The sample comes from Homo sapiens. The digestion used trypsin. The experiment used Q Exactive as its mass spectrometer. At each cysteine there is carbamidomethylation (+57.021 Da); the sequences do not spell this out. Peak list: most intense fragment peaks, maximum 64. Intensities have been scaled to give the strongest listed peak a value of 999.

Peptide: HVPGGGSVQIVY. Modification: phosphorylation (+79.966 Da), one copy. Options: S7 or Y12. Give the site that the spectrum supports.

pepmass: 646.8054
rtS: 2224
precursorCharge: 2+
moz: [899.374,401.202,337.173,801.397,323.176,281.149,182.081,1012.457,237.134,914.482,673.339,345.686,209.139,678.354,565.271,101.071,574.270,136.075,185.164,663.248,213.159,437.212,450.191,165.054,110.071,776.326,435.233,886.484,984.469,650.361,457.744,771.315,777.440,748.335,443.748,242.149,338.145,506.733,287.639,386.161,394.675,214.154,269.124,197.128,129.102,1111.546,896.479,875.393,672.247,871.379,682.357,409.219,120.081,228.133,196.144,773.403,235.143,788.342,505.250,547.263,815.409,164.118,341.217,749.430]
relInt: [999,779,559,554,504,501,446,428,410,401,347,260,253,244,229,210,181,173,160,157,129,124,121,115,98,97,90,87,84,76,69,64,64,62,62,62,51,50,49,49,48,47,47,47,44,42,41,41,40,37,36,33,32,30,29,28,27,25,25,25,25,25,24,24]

S7 accounts for y1 at 182.081, y2 at 281.149 and b9 at 899.374, which Y12 cannot do. With the modification at S7, the peptide reads HVPGGGS(ph)VQIVY.

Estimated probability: 99%
Ions assigned:
101.071 Imm-Q
110.071 Imm-H
136.075 Imm-Y
182.081 y1
185.164 internal-IV-CO
197.128 internal-VP
209.139 a2
213.159 internal-IV
214.154 internal-QI-CO
228.133 internal-VQ
237.134 b2
242.149 internal-QI
269.124 internal-PGGG
281.149 y2
287.639 b7-H3PO4++
337.173 b8-H3PO4++
341.217 internal-VQI
386.161 b8++
401.202 b9-H3PO4++
450.191 b9++
457.744 b10-H3PO4++
505.250 b6
506.733 b10++
547.263 b11-H2O++
574.270 b7-H3PO4
672.247 b7
673.339 b8-H3PO4
771.315 b8
801.397 b9-H3PO4
871.379 a9
899.374 b9
914.482 b10-H3PO4
984.469 a10
1012.457 b10